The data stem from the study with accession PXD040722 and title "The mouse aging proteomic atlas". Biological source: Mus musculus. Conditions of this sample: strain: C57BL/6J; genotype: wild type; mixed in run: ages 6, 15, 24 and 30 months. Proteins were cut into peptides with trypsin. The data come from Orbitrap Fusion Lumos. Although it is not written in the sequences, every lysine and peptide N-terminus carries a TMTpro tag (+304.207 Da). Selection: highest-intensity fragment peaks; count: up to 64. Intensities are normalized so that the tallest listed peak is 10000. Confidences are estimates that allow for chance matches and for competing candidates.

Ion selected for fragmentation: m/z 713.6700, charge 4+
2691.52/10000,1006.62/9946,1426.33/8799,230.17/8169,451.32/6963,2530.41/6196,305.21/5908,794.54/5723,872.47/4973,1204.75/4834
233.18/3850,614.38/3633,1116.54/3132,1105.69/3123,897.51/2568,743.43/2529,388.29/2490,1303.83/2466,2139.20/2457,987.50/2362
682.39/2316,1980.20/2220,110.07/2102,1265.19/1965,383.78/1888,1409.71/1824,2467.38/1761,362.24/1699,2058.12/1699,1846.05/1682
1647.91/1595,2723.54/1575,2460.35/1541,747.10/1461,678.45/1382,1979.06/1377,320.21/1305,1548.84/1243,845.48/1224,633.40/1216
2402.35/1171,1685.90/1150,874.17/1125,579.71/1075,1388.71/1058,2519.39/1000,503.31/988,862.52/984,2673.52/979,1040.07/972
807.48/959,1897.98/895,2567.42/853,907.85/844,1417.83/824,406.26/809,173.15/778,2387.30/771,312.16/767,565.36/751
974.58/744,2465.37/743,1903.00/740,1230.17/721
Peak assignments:
451.32: y1
614.38: y2
743.43: y3
872.47: y4
987.50: y5
1116.54: y6
1548.84: y7
1647.91: y8
1846.05: y10
2058.12: y12
362.24: b1
794.54: b2
1006.62: b4
1105.69: b5
1204.75: b6
1303.83: b7
1980.20: b10
1426.33: precursor++
312.16: PDV internal
305.21: cleaved tag
Peptide: GKPDVVVKEDEEYK
Estimated confidence: 99%
Modifications: only the fixed ones
Elemental formula: C104[13C]28H215N21[15N]8O38
Theoretical neutral mass: 2850.6485 Da
Precursor error: +0.8 ppm
Protein: Acetyl-CoA acetyltransferase, mitochondrial (Acat1, Q8QZT1)
Location: 241-254
Taxon: Mus musculus
Observed mass: 2850.651 Da